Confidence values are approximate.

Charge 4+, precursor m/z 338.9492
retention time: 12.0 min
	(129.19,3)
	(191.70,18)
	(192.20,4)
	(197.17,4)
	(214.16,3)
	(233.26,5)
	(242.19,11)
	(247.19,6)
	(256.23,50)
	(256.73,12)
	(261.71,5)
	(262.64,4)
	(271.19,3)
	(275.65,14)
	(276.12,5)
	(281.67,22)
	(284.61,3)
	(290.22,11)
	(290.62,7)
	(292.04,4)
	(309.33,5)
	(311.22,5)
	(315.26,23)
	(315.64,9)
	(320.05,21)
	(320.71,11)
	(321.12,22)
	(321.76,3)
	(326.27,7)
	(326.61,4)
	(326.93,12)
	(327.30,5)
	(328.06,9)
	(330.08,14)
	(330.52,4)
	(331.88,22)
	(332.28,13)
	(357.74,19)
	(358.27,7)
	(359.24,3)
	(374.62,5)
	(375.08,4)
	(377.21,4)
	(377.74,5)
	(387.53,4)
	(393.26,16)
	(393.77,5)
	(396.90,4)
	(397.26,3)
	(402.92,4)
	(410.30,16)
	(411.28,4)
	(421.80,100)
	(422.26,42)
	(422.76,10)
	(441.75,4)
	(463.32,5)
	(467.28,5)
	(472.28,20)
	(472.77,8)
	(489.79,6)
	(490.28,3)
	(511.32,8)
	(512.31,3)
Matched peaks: 357.74 -> y6 2+, 421.80 -> y8 2+ +GA, 281.67 -> y8 3+, 472.28 -> y9 2+ +T, 214.16 -> b2 +GR, 410.30 -> b4 +PV, 511.32 -> b5 +T, 256.23 -> b5 2+, 320.05 -> b7 2+ +GA, 242.19 -> y2-H2O, 393.26 -> y7 2+ or b4-NH3, 411.28 -> b4 iso1, 512.31 -> b5 iso1
Peptide: GRPVTGASNRPLK
Match probability: 99%
Mods: none
Chemical formula: C57H101N21O17
Precursor error: -0.5 ppm
Intensity explained: 42%
Bonds covered: 4 of 12
Taxon: Bifidobacterium longum
Observed mass: 1351.768 Da

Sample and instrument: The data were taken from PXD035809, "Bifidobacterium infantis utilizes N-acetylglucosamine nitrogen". Species listed for the study: Bifidobacterium longum subsp. infantis and Bifidobacterium longum subsp. infantis ATCC 15697 = JCM 1222 = DSM 20088. The sample: strain: ATCC 15697 (UMA 272); material: cells; medium: modified MRS with L-cysteine 0.03% only; time: mid-exponential phase. The peptides result from digestion with trypsin. The experiment used Orbitrap Fusion as its mass spectrometer. Expect fragment mass errors of up to 0.5 m/z.